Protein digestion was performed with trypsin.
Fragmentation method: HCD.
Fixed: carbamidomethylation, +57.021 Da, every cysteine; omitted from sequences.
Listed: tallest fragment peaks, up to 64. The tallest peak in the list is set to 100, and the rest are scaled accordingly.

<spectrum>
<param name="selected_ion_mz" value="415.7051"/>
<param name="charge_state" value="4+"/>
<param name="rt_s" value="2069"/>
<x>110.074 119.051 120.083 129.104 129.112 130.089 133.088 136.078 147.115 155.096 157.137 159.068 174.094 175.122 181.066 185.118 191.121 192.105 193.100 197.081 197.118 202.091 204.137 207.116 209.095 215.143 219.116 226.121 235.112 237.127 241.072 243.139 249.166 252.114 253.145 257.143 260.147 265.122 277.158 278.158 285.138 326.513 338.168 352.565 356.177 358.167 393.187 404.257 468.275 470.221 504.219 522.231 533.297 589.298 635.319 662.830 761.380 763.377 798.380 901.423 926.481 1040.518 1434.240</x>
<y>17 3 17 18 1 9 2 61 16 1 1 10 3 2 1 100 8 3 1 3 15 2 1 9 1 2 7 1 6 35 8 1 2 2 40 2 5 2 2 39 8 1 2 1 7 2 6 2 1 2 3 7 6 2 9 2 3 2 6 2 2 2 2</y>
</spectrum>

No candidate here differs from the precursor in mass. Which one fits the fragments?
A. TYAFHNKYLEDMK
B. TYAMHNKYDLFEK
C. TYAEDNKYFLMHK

Pick A, TYAFHNKYLEDMK.

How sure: 99%
Ions assigned:
147.115 → y1
278.158 → y2
393.187 → y3
522.231 → y4
635.319 → y5
798.380 → y6
926.481 → y7
1040.518 → y8
589.298 → y9^2+
662.830 → y10^2+
265.122 → b2
129.104 → y1-H2O
130.089 → y1-NH3
260.147 → y2-H2O
504.219 → y4-H2O
237.127 → a2
191.121 → int AF-CO
207.116 → int YA-CO
215.143 → int LE-CO
219.116 → int AF
235.112 → int YA
243.139 → int LE
249.166 → int YL-CO
252.114 → int HN
257.143 → int FH-CO
277.158 → int YL
285.138 → int FH
356.177 → int AFH
358.167 → int LED
470.221 → int AFHN
110.074 → immonium H
120.083 → immonium F
136.078 → immonium Y